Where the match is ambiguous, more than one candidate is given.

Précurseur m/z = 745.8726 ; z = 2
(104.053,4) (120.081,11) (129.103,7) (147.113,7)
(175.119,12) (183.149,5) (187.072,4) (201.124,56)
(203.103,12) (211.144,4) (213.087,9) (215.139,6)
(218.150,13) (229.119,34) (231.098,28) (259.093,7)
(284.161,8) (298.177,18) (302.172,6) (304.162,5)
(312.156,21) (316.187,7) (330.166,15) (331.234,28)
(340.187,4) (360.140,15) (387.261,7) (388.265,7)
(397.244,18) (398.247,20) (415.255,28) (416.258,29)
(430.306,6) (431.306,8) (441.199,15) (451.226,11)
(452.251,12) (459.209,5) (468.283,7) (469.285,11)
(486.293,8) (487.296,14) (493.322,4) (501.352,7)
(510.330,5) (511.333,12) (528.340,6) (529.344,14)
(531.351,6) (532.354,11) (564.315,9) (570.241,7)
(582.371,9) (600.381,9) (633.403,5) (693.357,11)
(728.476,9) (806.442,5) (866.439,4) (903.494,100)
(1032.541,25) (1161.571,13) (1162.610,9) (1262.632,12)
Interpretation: DLTEEPIELFER (99%)
Modifications: none
Formula: C66H103N15O24
Share of listed intensity explained: 56%
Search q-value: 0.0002
Species: Photorhabdus laumondii
Order not fixed by the main ion series: D1-L2
Peak labels: [(903.49, "y7"), (201.12, "a2"), (229.12, "b2"), (231.10, "int TE"), (1032.54, "y8"), (312.16, "b3-H2O"), (441.20, "b4-H2O"), (360.14, "int TEE"), (330.17, "b3"), (1161.57, "y9"), (452.25, "y7++"), (203.10, "int TE-CO"), (175.12, "y1"), (1262.63, "y10"), (693.36, "y5"), (120.08, "imm F"), (451.23, "y3"), (564.32, "y4"), (213.09, "int TE-H2O"), (259.09, "int EE"), (570.24, "b5-H2O"), (215.14, "int LT"), (302.17, "a3"), (183.15, "int PI-CO"), (806.44, "y6"), (459.21, "b4"), (304.16, "y2"), (211.14, "int PI"), (340.19, "int EPI")]

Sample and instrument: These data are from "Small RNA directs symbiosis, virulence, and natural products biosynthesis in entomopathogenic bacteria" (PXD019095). The sample under study is from Photorhabdus laumondii. Digestion protease: trypsin. Measured on Q Exactive.